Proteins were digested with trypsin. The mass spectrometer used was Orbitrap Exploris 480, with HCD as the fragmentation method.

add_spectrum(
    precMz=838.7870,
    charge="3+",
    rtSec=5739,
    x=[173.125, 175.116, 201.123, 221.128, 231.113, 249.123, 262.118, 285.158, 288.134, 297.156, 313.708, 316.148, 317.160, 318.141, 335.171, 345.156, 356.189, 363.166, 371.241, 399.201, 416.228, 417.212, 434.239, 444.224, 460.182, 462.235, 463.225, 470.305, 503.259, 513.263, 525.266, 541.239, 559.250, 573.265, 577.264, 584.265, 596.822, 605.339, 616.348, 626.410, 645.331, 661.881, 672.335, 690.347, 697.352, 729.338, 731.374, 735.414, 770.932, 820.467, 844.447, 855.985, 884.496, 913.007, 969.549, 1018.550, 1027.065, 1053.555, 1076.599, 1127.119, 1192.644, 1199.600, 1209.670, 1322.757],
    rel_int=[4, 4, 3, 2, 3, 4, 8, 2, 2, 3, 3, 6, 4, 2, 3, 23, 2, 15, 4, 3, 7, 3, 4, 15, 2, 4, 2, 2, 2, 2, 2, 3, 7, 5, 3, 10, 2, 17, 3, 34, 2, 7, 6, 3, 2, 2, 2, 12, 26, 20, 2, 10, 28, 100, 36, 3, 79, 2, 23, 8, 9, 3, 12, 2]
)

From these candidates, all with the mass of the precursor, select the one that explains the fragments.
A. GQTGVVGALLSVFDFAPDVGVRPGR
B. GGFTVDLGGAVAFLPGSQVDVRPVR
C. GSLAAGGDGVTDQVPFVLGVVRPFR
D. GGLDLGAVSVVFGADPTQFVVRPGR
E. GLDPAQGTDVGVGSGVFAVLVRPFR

The answer is B, GGFTVDLGGAVAFLPGSQVDVRPVR.

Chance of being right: 0.99
Fragment ions: 201.123 (int(TV)) | 221.128 (int(FT-28)) | 231.113 (int(FT-18)) | 249.123 (int(FT)) | 262.118 (b3) | 313.708 (y5^2+) | 316.148 (int(TVD)) | 335.171 (a4) | 345.156 (b4-18) | 363.166 (b4) | 371.241 (y3) | 434.239 (a5) | 444.224 (b5-18) | 462.235 (b5) | 559.250 (b6-18) | 577.264 (b6) | 584.265 (int(PGSQVD)) | 596.822 (y11-17^2+) | 605.339 (y11^2+) | 626.410 (y5) | 661.881 (y12^2+) | 672.335 (b7-18) | 690.347 (b7) | 735.414 (y13^2+) | 770.932 (y14^2+) | 820.467 (y15^2+) | 855.985 (y16^2+) | 884.496 (y17^2+) | 913.007 (y18^2+) | 969.549 (y19^2+) | 1018.550 (y20-17^2+) | 1027.065 (y20^2+) | 1076.599 (y21^2+) | 1127.119 (y22^2+) | 1192.644 (y11-17) | 1209.670 (y11) | 1322.757 (y12)